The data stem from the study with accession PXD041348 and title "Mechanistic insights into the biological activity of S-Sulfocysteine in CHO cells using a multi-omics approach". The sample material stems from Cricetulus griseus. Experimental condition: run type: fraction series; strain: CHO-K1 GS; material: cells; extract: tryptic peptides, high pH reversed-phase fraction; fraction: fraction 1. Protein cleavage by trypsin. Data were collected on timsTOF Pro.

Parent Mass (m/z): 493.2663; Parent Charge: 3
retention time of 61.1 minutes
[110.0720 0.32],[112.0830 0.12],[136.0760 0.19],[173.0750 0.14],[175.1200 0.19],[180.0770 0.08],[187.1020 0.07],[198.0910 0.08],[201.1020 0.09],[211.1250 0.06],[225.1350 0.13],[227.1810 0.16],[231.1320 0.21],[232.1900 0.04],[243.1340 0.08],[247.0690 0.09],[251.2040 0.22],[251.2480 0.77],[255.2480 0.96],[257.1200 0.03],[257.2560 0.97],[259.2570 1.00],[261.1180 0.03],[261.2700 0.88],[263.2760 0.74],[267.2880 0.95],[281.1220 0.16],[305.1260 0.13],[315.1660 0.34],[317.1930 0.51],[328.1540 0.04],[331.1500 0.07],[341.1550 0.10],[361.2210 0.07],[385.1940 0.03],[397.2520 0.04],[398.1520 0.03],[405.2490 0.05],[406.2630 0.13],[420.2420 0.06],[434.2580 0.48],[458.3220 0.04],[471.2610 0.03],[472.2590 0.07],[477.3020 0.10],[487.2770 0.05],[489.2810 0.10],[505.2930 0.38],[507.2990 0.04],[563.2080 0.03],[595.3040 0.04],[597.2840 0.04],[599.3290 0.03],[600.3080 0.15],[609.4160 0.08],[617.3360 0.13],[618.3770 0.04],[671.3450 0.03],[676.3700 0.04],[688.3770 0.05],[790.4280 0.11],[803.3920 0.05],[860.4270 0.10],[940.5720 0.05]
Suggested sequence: [TMTpro]-EALGDAQQSVR
Estimated confidence: secure
Modifications: a TMTpro tag on the N-terminus
Chemical formula: C55[13C]7H105N17[15N]2O22
Calculated mass: 1476.7857 Da
Mass error: -5.8 ppm
Explained intensity: 18%
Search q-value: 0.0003
Observed mass: 1476.777 Da
Order not fixed by the main ion series: S9-V10
Marked peaks: 175.1200 -> y1; 361.2210 -> y3; 489.2810 -> y4; 617.3360 -> y5; 688.3770 -> y6; 803.3920 -> y7; 860.4270 -> y8; 434.2580 -> b1; 505.2930 -> b2; 618.3770 -> b3; 790.4280 -> b5; 471.2610 -> y4-H2O; 472.2590 -> y4-NH3; 599.3290 -> y5-H2O; 600.3080 -> y5-NH3; 671.3450 -> y6-NH3; 487.2770 -> b2-H2O; 406.2630 -> a1; 477.3020 -> a2